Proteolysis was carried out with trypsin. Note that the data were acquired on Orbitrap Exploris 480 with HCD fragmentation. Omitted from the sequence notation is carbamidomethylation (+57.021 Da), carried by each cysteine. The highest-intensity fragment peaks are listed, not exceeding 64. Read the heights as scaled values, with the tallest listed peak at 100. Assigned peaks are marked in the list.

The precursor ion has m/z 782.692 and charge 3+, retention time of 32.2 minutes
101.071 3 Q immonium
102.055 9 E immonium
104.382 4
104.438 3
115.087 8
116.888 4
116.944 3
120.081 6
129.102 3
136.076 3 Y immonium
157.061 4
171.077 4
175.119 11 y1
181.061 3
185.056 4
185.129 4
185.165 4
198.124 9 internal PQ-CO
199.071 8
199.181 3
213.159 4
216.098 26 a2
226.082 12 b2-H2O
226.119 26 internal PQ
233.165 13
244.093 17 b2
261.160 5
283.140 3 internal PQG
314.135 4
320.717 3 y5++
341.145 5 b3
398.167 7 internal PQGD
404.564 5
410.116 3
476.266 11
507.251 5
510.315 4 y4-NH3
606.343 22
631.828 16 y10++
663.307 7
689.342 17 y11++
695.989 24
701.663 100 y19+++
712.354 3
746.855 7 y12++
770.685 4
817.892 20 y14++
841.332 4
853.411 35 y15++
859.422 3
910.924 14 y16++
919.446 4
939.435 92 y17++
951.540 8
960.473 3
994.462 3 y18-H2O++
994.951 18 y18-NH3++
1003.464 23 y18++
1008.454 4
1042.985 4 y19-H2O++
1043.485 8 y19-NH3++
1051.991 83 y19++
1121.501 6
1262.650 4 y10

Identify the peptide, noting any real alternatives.
NEPQGDAAADDSYENELPVRR
Certainty: confident
Also possible: none